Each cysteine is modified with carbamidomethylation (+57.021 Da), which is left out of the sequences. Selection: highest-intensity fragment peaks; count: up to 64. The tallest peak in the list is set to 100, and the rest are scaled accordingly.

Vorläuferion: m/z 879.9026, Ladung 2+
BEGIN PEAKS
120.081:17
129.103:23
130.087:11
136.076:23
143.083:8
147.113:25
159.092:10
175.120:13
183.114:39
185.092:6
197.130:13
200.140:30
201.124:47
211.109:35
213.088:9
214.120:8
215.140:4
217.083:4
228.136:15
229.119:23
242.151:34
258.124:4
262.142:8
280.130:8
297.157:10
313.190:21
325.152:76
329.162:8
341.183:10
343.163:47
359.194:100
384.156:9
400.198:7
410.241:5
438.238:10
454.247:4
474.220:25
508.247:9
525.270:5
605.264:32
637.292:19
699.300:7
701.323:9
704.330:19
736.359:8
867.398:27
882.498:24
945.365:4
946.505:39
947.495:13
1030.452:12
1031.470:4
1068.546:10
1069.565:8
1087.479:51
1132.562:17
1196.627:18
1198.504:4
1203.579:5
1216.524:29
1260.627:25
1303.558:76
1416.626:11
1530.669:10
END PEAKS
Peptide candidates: {"EVNLSEGYYVMDPDK": 0.99}
Modifications: none; Calculated mass: 1757.7818 Da; Mass error: +5.0 ppm; Intensity explained: 66%; Cleavages seen: 13 of 14; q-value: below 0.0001; Stretches of unproven order: E1-V2
What each peak is:
m/z 129.103: y1-H2O
m/z 130.087: y1-NH3
m/z 136.076: Y immonium
m/z 147.113: y1
m/z 185.092: internal-DP-CO
m/z 200.140: internal-NL-CO
m/z 201.124: a2
m/z 211.109: b2-H2O
m/z 213.088: internal-DP
m/z 214.120: internal-VN
m/z 217.083: internal-SE
m/z 228.136: internal-NL
m/z 229.119: b2
m/z 262.142: y2
m/z 325.152: b3-H2O
m/z 341.183: y3-H2O
m/z 343.163: b3
m/z 359.194: y3
m/z 384.156: internal-GYY
m/z 438.238: b4-H2O
m/z 474.220: y4
m/z 525.270: b5-H2O
m/z 605.264: y5
m/z 704.330: y6
m/z 867.398: y7
m/z 1030.452: y8
m/z 1087.479: y9
m/z 1198.504: y10-H2O
m/z 1216.524: y10
m/z 1303.558: y11
m/z 1416.626: y12
m/z 1530.669: y13

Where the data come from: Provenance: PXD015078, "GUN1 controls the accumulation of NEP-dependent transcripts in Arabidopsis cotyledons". The specimen is from Arabidopsis thaliana. The sample: strain: Col-0; genotype: wild type; material: seedlings (cotyledons); treatment: none (no lincomycin); time: 6 days after sowing; extract: soluble protein fraction. The proteins underwent trypsin digestion. Tandem mass spectra were obtained on Q Exactive.